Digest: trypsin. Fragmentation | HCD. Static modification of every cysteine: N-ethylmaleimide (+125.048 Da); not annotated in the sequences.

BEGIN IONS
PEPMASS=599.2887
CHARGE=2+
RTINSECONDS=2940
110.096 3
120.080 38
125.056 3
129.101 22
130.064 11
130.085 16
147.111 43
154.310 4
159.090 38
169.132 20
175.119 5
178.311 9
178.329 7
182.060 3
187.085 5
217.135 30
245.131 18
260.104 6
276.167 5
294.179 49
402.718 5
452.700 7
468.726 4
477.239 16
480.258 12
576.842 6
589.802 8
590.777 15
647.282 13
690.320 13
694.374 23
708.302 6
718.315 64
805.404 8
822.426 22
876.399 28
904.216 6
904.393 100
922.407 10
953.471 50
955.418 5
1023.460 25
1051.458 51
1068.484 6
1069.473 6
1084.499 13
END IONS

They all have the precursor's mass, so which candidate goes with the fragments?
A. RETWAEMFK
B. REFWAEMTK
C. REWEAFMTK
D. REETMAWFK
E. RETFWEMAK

REETMAWFK, choice D.

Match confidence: 0.90
Matched peaks:
  147.111 y1+
  294.179 y2+
  480.258 y3+
  647.282 b5+
  718.315 b6+
  904.393 b7+
  452.700 b7++
  1051.458 b8+
  129.101 y1-H2O+
  130.085 y1-NH3+
  276.167 y2-H2O+
  1023.460 y8-H2O+
  690.320 a6+
  876.399 a7+
  590.777 prec-NH3++
  120.080 immonium F
  159.090 immonium W